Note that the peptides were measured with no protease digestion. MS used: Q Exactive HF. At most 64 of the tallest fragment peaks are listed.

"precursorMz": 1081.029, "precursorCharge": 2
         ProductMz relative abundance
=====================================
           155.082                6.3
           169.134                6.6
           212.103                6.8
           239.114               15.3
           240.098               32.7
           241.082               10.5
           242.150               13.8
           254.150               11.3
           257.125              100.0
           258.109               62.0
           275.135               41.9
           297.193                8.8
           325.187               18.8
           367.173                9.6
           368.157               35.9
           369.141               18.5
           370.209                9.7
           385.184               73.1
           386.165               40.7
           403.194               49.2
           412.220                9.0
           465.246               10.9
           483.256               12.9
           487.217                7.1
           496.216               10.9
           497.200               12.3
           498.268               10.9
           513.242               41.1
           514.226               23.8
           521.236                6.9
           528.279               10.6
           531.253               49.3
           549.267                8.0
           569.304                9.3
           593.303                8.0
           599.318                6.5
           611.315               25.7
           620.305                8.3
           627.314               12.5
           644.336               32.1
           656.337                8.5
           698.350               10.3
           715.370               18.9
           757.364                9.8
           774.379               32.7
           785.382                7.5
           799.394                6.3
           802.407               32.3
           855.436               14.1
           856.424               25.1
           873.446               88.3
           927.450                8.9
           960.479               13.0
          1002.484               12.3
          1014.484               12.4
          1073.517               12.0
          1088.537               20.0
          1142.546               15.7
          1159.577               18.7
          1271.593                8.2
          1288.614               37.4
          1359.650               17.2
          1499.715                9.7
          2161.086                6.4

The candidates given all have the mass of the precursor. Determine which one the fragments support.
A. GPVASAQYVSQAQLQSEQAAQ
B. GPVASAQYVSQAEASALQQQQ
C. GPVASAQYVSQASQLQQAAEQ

B; GPVASAQYVSQAEASALQQQQ. Matched b and y ions stand at 14 for A, 21 for B and 14 for C.

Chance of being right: 0.99
Peak annotations: 275.135 y2 | 403.194 y3 | 531.253 y4 | 644.336 y5 | 715.370 y6 | 802.407 y7 | 1002.484 y9 | 1073.517 y10 | 155.082 b2 | 254.150 b3 | 325.187 b4 | 412.220 b5 | 483.256 b6 | 611.315 b7 | 774.379 b8 | 873.446 b9 | 960.479 b10 | 1088.537 b11 | 1159.577 b12 | 1288.614 b13 | 1359.650 b14 | 257.125 y2-H2O | 258.109 y2-NH3 | 385.184 y3-H2O | 386.165 y3-NH3 | 513.242 y4-H2O | 514.226 y4-NH3 | 627.314 y5-NH3 | 698.350 y6-NH3 | 785.382 y7-NH3 | 465.246 b6-H2O | 593.303 b7-H2O | 855.436 b9-H2O | 856.424 b9-NH3 | 1142.546 b12-NH3 | 1271.593 b13-NH3 | 1499.715 b16-H2O | 297.193 a4 | 242.150 internal LQ | 370.209 internal LQQ | 498.268 internal LQQQ